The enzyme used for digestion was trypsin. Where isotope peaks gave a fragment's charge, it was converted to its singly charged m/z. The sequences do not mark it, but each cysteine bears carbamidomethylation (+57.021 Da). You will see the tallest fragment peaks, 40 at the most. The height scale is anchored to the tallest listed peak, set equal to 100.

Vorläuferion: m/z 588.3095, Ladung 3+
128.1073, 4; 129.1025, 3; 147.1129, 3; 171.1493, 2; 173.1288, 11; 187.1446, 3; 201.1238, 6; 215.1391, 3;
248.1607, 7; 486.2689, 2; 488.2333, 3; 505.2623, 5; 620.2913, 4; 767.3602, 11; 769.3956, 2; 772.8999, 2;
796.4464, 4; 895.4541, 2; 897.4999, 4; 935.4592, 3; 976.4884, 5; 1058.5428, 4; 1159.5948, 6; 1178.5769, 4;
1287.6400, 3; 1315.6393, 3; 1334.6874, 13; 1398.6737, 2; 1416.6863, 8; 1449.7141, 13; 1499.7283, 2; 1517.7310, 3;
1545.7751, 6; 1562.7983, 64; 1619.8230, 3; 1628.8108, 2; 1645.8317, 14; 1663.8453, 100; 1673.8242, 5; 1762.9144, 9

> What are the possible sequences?
VTLDRPWKFDQETK, probability 99%

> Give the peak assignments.
y1-H2O	129.1025
y1	147.1129
a2	173.1288
internal TL-CO	187.1446
b2	201.1238
internal TL	215.1391
y2	248.1607
internal TLDR	486.2689
y4-NH3	488.2333
y4	505.2623
y5	620.2913
y6	767.3602
y12-H2O 2+	772.8999
y7	895.4541
y9	1178.5769
y10	1334.6874
y11	1449.7141
y12-NH3	1545.7751
y12	1562.7983
y13-H2O	1645.8317
y13	1663.8453
precursor	1762.9144

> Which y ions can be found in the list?
y1, y2, y4, y5, y6, y7, y9, y10, y11, y12 and y13.

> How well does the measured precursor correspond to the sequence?
Calculated m/z: 588.3089; error: +1.0 ppm.

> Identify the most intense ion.
Identity of m/z 1663.8453: y13 - the last 13 residues (TLDRPWKFDQETK), charge 1+.

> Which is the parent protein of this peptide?
Arrestin domain-containing protein 17 (LOC118274270, A0A9R0DC22, Spodoptera frugiperda), residues 130 to 143 (not unique: other genes encoding it, 4).